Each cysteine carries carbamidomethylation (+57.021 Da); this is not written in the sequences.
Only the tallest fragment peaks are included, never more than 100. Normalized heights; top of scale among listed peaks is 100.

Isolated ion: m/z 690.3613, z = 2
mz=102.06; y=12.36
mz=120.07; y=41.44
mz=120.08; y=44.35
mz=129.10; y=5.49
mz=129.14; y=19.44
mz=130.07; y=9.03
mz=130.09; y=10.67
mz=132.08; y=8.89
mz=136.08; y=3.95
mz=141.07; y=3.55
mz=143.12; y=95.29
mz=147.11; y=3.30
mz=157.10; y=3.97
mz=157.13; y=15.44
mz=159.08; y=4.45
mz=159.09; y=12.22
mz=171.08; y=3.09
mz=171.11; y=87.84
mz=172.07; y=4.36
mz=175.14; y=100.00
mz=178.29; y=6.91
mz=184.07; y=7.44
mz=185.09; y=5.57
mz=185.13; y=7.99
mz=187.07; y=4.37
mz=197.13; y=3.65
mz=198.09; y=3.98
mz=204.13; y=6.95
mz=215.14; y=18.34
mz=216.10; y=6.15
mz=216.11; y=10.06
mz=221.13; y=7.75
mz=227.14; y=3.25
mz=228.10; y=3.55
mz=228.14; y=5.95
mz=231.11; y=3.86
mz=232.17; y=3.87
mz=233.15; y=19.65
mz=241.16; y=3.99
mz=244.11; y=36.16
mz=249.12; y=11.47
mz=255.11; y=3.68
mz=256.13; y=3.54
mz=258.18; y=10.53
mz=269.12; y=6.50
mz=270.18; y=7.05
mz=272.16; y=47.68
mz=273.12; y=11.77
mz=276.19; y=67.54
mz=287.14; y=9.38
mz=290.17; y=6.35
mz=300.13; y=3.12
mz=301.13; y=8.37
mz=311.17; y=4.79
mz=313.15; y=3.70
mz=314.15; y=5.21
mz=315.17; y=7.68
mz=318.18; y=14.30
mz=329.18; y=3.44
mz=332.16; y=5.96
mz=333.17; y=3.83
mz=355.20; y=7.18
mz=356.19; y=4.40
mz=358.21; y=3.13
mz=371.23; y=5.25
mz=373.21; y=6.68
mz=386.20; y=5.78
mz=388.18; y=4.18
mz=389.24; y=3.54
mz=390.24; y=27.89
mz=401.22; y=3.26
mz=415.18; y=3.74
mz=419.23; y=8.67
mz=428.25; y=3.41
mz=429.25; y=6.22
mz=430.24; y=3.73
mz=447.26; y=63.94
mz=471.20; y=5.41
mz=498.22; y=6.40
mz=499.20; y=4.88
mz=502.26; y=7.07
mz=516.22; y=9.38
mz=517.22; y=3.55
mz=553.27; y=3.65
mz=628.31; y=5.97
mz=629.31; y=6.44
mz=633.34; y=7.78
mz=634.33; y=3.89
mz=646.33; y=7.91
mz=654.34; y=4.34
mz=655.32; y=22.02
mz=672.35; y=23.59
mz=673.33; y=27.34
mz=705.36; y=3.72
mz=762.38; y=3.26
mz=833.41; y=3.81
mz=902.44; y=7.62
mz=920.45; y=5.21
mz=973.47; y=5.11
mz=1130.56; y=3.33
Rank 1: AVFTTGQGASAVGLT
Confidence: confident, 99%
Next best: nothing close
Precursor error: -0.9 ppm
Intensity explained: 41%
Bond coverage: 11 of 14
Neutral mass: 1378.708 Da
Termini: one end was not made by the enzyme
Order not fixed by the main ion series: A1-V2, T5-Q7
Annotation:
102.06  y1-18
120.07  y1
120.08  immonium F
143.12  a2
171.11  b2
198.09  GAS-18 internal
215.14  y2-18
216.10  GAS internal
228.14  AVG internal
233.15  y2
269.12  TGQ-18 internal
270.18  VGL internal
272.16  y3-18
287.14  TGQ internal
290.17  y3
314.15  GQGA internal
315.17  SAVG internal
318.18  b3
329.18  ASAV internal
371.23  y4-18
388.18  TTGQ internal
389.24  y4
401.22  b4-18
419.23  b4
502.26  b5-18
705.36  b7
762.38  b8
833.41  b9
902.44  b10-18
920.45  b10
973.47  b11-18
1130.56  b13-17

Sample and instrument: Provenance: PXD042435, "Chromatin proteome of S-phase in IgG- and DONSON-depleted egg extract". Organism(s): Xenopus laevis. Recorded for this sample: material: egg extract replicating chromatin; fraction: band 06. Proteolysis: trypsin. MS/MS acquired on Orbitrap Fusion Lumos.